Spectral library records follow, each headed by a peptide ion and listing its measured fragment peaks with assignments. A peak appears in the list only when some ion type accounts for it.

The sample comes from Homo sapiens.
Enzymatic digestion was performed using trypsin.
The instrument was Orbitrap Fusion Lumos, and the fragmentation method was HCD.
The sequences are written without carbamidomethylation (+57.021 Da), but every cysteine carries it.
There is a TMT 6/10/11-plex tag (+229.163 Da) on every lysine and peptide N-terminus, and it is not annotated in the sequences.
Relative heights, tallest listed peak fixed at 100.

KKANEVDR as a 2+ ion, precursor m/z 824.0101
mz:157.11; height:2.7; id:y1-H2O
mz:175.12; height:68.6; id:y1
mz:230.17; height:22.4; id:intact tag
mz:389.21; height:12.5; id:y3
mz:587.43; height:7.4; id:b1
mz:615.27; height:4.1; id:y5-NH3
mz:629.91; height:10.9; id:b5^2
mz:679.44; height:4.3; id:b6^2
mz:703.33; height:6.1; id:y6
mz:736.95; height:95.9; id:b7^2
mz:815.01; height:77.0; id:precursor-H2O^2
mz:815.50; height:100.0; id:precursor-NH3^2
mz:916.68; height:4.0; id:a2
mz:1015.72; height:4.5; id:b3
mz:1060.59; height:7.6; id:y7
mz:1129.75; height:5.3; id:b4
mz:1258.80; height:9.6; id:b5
mz:1472.89; height:65.5; id:b7
Conf.: 0.99

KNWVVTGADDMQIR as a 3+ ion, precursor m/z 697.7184
mz:158.09; height:6.8; id:y1-NH3
mz:159.09; height:7.3; id:imm W
mz:175.12; height:28.1; id:y1
mz:230.17; height:32.7; id:intact tag
mz:271.18; height:7.4; id:y2-NH3
mz:288.20; height:7.4; id:y2
mz:294.22; height:6.1; id:b1^2
mz:351.24; height:35.8; id:b2^2
mz:444.21; height:5.4; id:y8-H2O^2
mz:444.28; height:100.0; id:b3^2
mz:493.81; height:87.9; id:b4^2
mz:543.35; height:50.0; id:b5^2
mz:547.30; height:56.5; id:y4
mz:587.43; height:5.4; id:b1
mz:593.87; height:21.4; id:b6^2
mz:622.38; height:15.2; id:b7^2
mz:657.90; height:6.7; id:b8^2
mz:662.33; height:32.1; id:y5
mz:691.72; height:4.3; id:precursor-H2O^3
mz:692.04; height:10.4; id:precursor-NH3^3
mz:701.47; height:8.6; id:b2
mz:715.41; height:21.5; id:b9^2
mz:763.93; height:3.8; id:b10-H2O^2
mz:772.93; height:66.4; id:b10^2
mz:777.36; height:9.1; id:y6
mz:838.44; height:6.4; id:b11^2
mz:848.40; height:8.1; id:y7
mz:859.55; height:8.2; id:a3
mz:887.55; height:9.2; id:b3
mz:902.47; height:6.1; id:b12^2
mz:905.41; height:38.8; id:y8
mz:986.62; height:10.0; id:b4
mz:1006.46; height:53.8; id:y9
mz:1085.68; height:6.3; id:b5
mz:1105.53; height:60.1; id:y10
mz:1204.60; height:17.6; id:y11
mz:1390.69; height:9.6; id:y12
Conf.: 0.99

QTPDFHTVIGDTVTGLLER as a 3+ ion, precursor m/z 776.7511
mz:110.07; height:61.1; id:imm H
mz:120.08; height:19.3; id:imm F
mz:173.13; height:3.5; id:internal TV-CO
mz:175.12; height:17.4; id:y1
mz:201.12; height:3.3; id:internal TV
mz:221.10; height:6.2; id:internal HT-H2O
mz:230.17; height:18.5; id:intact tag
mz:239.11; height:5.6; id:internal HT
mz:257.14; height:4.2; id:internal FH-CO
mz:285.13; height:13.7; id:internal FH
mz:287.14; height:2.7; id:y2-NH3
mz:304.16; height:2.8; id:y2
mz:358.23; height:11.5; id:b1
mz:368.17; height:9.8; id:internal FHT-H2O
mz:386.18; height:5.9; id:internal FHT
mz:400.22; height:3.5; id:y3-NH3
mz:459.28; height:17.8; id:b2
mz:478.25; height:36.5; id:b6^2
mz:519.76; height:72.9; id:b7-H2O^2
mz:528.77; height:44.2; id:b7^2
mz:569.30; height:16.6; id:b8-H2O^2
mz:578.30; height:7.3; id:b8^2
mz:587.35; height:5.0; id:y5
mz:625.84; height:2.8; id:b9-H2O^2
mz:671.36; height:100.0; id:b4
mz:688.40; height:12.0; id:y6
mz:746.91; height:2.8; id:y14-H2O^2
mz:747.41; height:3.3; id:y14-NH3^2
mz:770.75; height:2.7; id:precursor-H2O^3
mz:771.08; height:11.7; id:precursor-NH3^3
mz:787.46; height:7.3; id:y7
mz:790.43; height:13.3; id:a5
mz:818.42; height:77.7; id:b5
mz:870.50; height:2.8; id:y8-H2O
mz:888.51; height:33.3; id:y8
mz:955.49; height:4.8; id:b6
mz:1003.54; height:12.7; id:y9
mz:1060.56; height:63.2; id:y10
mz:1155.63; height:2.8; id:y11-H2O
mz:1173.65; height:51.7; id:y11
mz:1272.71; height:20.3; id:y12
mz:1355.76; height:4.9; id:y13-H2O
mz:1373.76; height:17.0; id:y13
Conf.: 0.99

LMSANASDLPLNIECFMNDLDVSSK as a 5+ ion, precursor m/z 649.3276
mz:120.08; height:59.9; id:imm F
mz:230.17; height:40.0; id:intact tag
mz:325.19; height:36.6; id:internal PLN
mz:343.26; height:12.5; id:b1
mz:376.28; height:64.8; id:y1
mz:438.27; height:11.0; id:internal LPLN
mz:463.31; height:56.6; id:y2
mz:474.30; height:10.6; id:b2
mz:488.26; height:19.1; id:y7-NH3^2
mz:543.32; height:12.8; id:b3-H2O
mz:550.34; height:100.0; id:y3
mz:561.33; height:24.6; id:b3
mz:632.37; height:31.2; id:b4
mz:746.42; height:37.4; id:b5
mz:764.45; height:21.1; id:y5
mz:817.45; height:10.2; id:b6
mz:1019.51; height:45.8; id:b8
mz:1132.60; height:33.5; id:b9
Conf.: 0.99

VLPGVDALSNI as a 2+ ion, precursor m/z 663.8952
mz:228.13; height:3.9; id:y2-H2O
mz:229.12; height:12.9; id:y2-NH3
mz:230.17; height:27.3; id:intact tag
mz:246.14; height:11.3; id:y2
mz:254.15; height:6.7; id:internal PGV
mz:301.24; height:7.7; id:a1
mz:316.15; height:4.4; id:y3-NH3
mz:329.24; height:28.0; id:b1
mz:369.18; height:35.7; id:internal PGVD
mz:440.22; height:5.9; id:internal PGVDA
mz:442.32; height:100.0; id:b2
mz:596.40; height:46.6; id:b4
mz:667.47; height:7.1; id:a5
mz:695.46; height:19.3; id:b5
mz:810.49; height:62.6; id:b6
mz:853.53; height:4.5; id:a7
mz:881.53; height:55.8; id:b7
mz:994.61; height:8.6; id:b8
Conf.: 0.99